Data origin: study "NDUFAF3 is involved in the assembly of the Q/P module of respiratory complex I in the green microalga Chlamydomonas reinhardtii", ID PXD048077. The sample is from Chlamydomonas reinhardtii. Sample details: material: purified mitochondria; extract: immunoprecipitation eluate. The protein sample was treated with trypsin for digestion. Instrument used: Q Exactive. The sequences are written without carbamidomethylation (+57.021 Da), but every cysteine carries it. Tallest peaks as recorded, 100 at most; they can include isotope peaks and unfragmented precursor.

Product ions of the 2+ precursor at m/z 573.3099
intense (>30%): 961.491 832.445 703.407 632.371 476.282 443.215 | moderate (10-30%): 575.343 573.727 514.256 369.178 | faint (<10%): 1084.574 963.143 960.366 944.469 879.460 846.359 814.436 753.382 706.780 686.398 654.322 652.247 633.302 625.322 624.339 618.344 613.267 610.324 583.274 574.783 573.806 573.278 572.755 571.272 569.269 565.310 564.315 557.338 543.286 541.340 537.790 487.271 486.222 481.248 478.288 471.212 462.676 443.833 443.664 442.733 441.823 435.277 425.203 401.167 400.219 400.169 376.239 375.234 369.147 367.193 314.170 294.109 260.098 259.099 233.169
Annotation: 375.234 is y3 | 476.282 is y4 | 575.343 is y5 | 632.371 is y6 | 703.407 is y7 | 832.445 is y8 | 961.491 is y9 | 481.248 is y9^2+ | 537.790 is y10^2+ | 314.170 is b3 | 443.215 is b4 | 514.256 is b5 | 571.272 is b6 | 557.338 is y5-H2O | 814.436 is y8-H2O | 944.469 is y9-NH3 | 425.203 is b4-H2O | 753.382 is b8-H2O
Shortlist:
1. ALEEAGVTVTR | firm, 99%
Modifications: none | Molecular formula: C48H84N14O18 | Calculated monoisotopic mass: 1144.6088 Da | Backbone bonds with an ion: 8 of 10 | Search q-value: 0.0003 | Species: Chlamydomonas reinhardtii | Stretches of unproven order: V9-R11